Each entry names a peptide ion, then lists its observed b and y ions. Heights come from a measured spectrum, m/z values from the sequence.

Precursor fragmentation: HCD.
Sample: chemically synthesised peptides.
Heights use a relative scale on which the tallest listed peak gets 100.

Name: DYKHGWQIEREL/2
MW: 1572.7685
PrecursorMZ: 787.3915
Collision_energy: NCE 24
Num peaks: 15
407.193 9 b3
417.246 18 y3
544.251 22 b4
546.288 17 y4
584.299 100 y9 2+
601.273 13 b5
648.346 51 y10 2+
657.323 14 b10 2+
659.372 14 y5
721.844 28 b11 2+
729.878 95 y11 2+
915.411 11 b7
973.510 16 y7
1030.532 73 y8
1167.591 59 y9

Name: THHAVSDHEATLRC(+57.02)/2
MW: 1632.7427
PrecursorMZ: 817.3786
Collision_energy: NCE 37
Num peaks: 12
239.114 89 b2
376.173 69 b3
447.210 21 b4
620.318 28 y5
698.325 34 y12 2+
749.361 20 y6
886.420 100 y7
1001.447 18 y8
1088.479 59 y9
1187.547 63 y10
1258.584 77 y11
1395.643 27 y12

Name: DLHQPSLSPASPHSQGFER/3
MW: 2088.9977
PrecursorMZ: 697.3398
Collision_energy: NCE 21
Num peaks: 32
175.119 2 y1
366.177 20 b3
430.704 2 y7 2+
479.230 12 y8 2+
488.248 1 b9 2+
494.236 53 b4
508.251 1 y4
522.747 3 y9 2+
523.767 2 b10 2+
558.265 1 y10 2+
567.283 1 b11 2+
591.289 1 b5
606.791 10 y11 2+
636.310 1 y5
650.307 7 y12 2+
684.339 3 b13 2+
706.849 1 y13 2+
723.342 4 y6
727.855 1 b14 2+
750.365 3 y14 2+
791.405 2 b7
791.884 1 b15 2+
798.892 100 y15 2+
860.401 2 y7
862.921 13 y16 2+
878.437 3 b8
957.454 4 y8
958.450 5 b18 2+
1044.486 1 y9
1046.526 1 b10
1133.559 2 b11
1212.576 2 y11

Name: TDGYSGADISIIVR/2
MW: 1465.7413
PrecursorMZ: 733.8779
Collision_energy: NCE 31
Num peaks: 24
175.119 12 y1
217.082 31 b2
274.103 54 b3
274.187 9 y2
387.271 14 y3
437.167 6 b4
500.355 6 y4
515.798 1 y10 2+
524.199 4 b5
581.220 1 b6
587.388 30 y5
597.330 1 y11 2+
625.841 1 y12 2+
652.257 1 b7
700.472 25 y6
767.284 3 b8
815.499 33 y7
880.368 1 b9
886.536 18 y8
943.557 64 y9
1030.589 100 y10
1193.652 8 y11
1250.674 14 y12
1365.701 1 y13

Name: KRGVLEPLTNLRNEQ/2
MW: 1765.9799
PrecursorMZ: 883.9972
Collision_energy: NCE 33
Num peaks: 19
147.076 92 y1
285.203 23 b2
342.225 3 b3
390.162 4 y3
441.293 4 b4
554.377 7 b5
554.827 4 b10 2+
611.369 3 b11 2+
683.420 61 b6
689.420 24 b12 2+
746.441 10 b13 2+
773.390 6 y6
810.963 79 b14 2+
819.950 100 y14 2+
1084.575 65 y9
1108.647 7 b10
1213.617 8 y10
1326.701 6 y11
1482.791 12 y13

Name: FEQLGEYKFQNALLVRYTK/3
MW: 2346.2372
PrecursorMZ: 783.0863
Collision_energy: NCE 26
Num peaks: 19
147.113 15 y1
277.118 22 b2
405.177 42 b3
482.303 5 y8 2+
518.261 9 b4
567.325 5 y4
666.393 10 y5
676.888 5 y11 2+
740.935 6 y12 2+
779.477 18 y6
822.467 13 y13 2+
886.988 8 y14 2+
892.561 19 y7
915.499 100 y15 2+
972.041 54 y16 2+
995.483 7 b8
1036.070 23 y17 2+
1100.592 6 y18 2+
1101.073 10 b18 2+

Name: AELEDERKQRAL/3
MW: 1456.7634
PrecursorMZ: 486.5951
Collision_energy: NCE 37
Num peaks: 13
132.102 2 y1
201.087 23 b2
203.139 2 y2
359.240 2 y3
386.251 12 y6 2+
450.772 60 y7 2+
487.299 4 y4
508.286 22 y8 2+
572.807 58 y9 2+
615.394 6 y5
628.323 4 b10 2+
629.349 100 y10 2+
693.870 29 y11 2+

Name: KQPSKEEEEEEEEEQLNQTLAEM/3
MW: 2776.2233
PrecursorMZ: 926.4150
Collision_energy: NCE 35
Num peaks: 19
150.058 100 y1
257.161 46 b2
279.101 26 y2
350.138 19 y3
463.222 6 y4
569.341 5 b5
607.780 11 b10 2+
672.302 17 b11 2+
698.383 8 b6
736.823 27 b12 2+
801.344 47 b13 2+
865.866 36 b14 2+
929.895 55 b15 2+
956.468 9 b8
986.437 20 b16 2+
1043.458 19 b17 2+
1085.511 11 b9
1214.554 10 b10
1343.596 8 b11

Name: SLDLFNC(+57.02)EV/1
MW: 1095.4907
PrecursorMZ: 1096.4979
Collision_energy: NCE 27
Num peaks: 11
201.123 18 b2
316.150 100 b3
407.159 64 y3
429.234 95 b4
521.202 95 y4
576.303 57 b5
668.271 49 y5
690.346 50 b6
781.355 21 y6
850.376 83 b7
979.419 41 b8

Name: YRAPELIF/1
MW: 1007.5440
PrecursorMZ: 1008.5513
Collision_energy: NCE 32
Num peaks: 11
166.086 7 y1
279.170 7 y2
320.172 94 b2
391.209 79 b3
392.254 4 y3
617.304 100 b5
618.350 40 y5
689.387 18 y6
730.388 60 b6
843.472 86 b7
845.488 12 y7

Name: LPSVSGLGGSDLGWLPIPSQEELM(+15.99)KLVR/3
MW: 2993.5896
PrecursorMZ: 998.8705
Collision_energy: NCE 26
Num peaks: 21
175.119 15 y1
211.144 32 b2
298.176 16 b3
397.245 8 b4
484.277 11 b5
541.298 7 b6
654.382 7 b7
673.361 100 y11 2+
778.429 54 y13 2+
834.971 14 y14 2+
970.484 16 b11
1140.589 19 b13
1142.604 12 y20 2+
1171.115 15 y21 2+
1299.683 18 y24 2+
1326.669 17 b14
1345.714 42 y11
1392.734 11 y26 2+
1439.753 17 b15
1555.851 28 y13
1649.890 11 b17

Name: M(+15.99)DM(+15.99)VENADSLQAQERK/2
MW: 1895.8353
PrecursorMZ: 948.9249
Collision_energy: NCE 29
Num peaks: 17
263.070 33 b2
303.214 24 y2
410.105 69 b3
432.257 24 y3
509.173 21 b4
560.315 19 y4
631.352 47 y5
638.216 23 b5
759.411 22 y6
817.894 21 y14 2+
823.296 20 b7
959.527 100 y8
1025.355 19 b9
1074.554 80 y9
1145.591 51 y10
1259.634 84 y11
1388.676 74 y12

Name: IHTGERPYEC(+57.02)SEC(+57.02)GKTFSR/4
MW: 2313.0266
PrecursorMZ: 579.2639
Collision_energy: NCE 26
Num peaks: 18
175.119 1 y1
251.150 21 b2
347.685 1 b6 2+
352.198 4 b3
428.211 3 y7 2+
444.200 2 b11 3+
510.267 4 y4
536.248 1 y9 2+
592.931 1 y14 3+
654.953 13 y16 3+
665.796 1 b11 2+
688.635 100 y17 3+
695.383 1 y6
730.317 2 b12 2+
734.321 5 y18 3+
810.333 1 b13 2+
810.843 2 y13 2+
838.843 1 b14 2+